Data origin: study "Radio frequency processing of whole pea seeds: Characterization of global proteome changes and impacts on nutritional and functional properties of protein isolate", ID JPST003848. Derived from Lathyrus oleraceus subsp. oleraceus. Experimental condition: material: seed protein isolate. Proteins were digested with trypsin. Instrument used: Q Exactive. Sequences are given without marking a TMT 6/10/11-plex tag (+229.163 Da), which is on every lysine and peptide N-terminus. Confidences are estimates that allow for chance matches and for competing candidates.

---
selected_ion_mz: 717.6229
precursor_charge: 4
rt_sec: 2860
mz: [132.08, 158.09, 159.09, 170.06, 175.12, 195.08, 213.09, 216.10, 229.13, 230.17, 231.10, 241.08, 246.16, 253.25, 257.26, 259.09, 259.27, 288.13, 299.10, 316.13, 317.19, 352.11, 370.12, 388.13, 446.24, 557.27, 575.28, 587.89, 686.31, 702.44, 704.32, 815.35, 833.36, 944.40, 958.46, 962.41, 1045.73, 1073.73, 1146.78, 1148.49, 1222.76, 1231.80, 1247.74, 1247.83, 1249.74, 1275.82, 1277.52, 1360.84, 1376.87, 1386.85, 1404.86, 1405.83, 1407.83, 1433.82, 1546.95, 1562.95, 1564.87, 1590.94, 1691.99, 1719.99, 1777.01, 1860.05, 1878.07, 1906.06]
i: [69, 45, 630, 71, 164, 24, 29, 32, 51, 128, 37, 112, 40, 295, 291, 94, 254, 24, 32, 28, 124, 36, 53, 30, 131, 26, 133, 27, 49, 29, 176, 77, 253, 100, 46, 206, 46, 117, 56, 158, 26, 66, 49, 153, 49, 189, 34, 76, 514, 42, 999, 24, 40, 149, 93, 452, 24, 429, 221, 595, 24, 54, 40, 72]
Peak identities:
175.12  y1
246.16  y2
317.19  y3
446.24  y4
575.28  y5
704.32  y6
833.36  y7
962.41  y8
1148.49  y9
1277.52  y10
1073.73  b3
587.89  b4++
1275.82  b5
1404.86  b6
1590.94  b7
1719.99  b8
1906.06  b9
158.09  y1-NH3
229.13  y2-NH3
557.27  y5-H2O
686.31  y6-H2O
815.35  y7-H2O
944.40  y8-H2O
1386.85  b6-H2O
1045.73  a3
1247.83  a5
1376.87  a6
1562.95  a7
1691.99  a8
1878.07  a9
213.09  internal ET-H2O
231.10  internal ET
241.08  internal EE-H2O
259.09  internal EE
288.13  internal EW-CO
316.13  internal EW
370.12  internal EEE-H2O
388.13  internal EEE
159.09  imm. W
230.17  tag ion
Proposed sequence: KKETTEWEWEEEEEAAR
Confidence: 99%
Alternative assignments: none in contention
Modifications: only the fixed ones
Chemical formula: C118[13C]12H198N27[15N]3O42
Calculated monoisotopic mass: 2866.4594 Da
Mass error: +1.1 ppm
Matched intensity: 78%
Organism: Pisum sativum